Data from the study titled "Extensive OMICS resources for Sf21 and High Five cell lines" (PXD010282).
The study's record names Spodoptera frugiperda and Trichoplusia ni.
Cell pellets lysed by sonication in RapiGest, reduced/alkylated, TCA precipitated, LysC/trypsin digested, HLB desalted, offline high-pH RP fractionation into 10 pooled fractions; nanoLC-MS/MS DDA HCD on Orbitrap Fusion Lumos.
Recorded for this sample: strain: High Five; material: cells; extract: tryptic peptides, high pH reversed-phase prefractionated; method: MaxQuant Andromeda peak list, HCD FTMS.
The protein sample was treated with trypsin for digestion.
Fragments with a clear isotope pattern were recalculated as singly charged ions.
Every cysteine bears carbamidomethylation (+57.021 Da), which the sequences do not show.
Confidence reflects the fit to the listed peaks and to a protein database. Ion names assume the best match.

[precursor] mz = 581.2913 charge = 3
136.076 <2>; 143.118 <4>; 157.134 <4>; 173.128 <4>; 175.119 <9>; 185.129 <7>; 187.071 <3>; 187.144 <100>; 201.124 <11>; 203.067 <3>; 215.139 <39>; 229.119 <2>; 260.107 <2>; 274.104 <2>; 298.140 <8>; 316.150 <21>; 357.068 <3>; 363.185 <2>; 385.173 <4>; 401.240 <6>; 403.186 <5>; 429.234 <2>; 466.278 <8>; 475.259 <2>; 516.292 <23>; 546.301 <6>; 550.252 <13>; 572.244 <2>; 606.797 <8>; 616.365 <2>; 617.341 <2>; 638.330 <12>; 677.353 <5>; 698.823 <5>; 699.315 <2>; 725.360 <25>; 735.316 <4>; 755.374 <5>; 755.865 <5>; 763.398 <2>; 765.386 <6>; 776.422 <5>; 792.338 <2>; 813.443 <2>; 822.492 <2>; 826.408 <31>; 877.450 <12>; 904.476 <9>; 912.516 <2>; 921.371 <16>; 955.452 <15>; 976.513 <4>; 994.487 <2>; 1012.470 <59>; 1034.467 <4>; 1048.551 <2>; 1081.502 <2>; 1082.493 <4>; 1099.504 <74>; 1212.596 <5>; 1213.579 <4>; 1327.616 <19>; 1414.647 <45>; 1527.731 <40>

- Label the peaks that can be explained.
  - 175.119: y1 +R
- 466.278: y3 +YK
- 638.330: y5 +GD
- 725.360: y6 +S
- 363.185: y6++
- 826.408: y7 +T
- 955.452: y8 +E
- 1012.470: y9 +G
- 1099.504: y10 +S
- 550.252: y10++
- 1212.596: y11 +L
- 606.797: y11++
- 1327.616: y12 +D
- 1414.647: y13 +S
- 1527.731: y14 +L
- 215.139: b2 +TL
- 1081.502: y10-H2O
- 698.823: y13-H2O++
- 699.315: y13-NH3++
- 187.144: a2
- 173.128: internal LS-CO
- 187.071: internal GE
- 201.124: internal LS
- 203.067: internal SD
- 229.119: internal DL
- 274.104: internal SGE
- 298.140: internal LSD-H2O
- 316.150: internal LSD
- 403.186: internal SDLS
- 429.234: internal LLSD
- 136.076: imm Y

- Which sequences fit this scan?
  1) TLLSDLSGETSGDYKR (prob. 99%)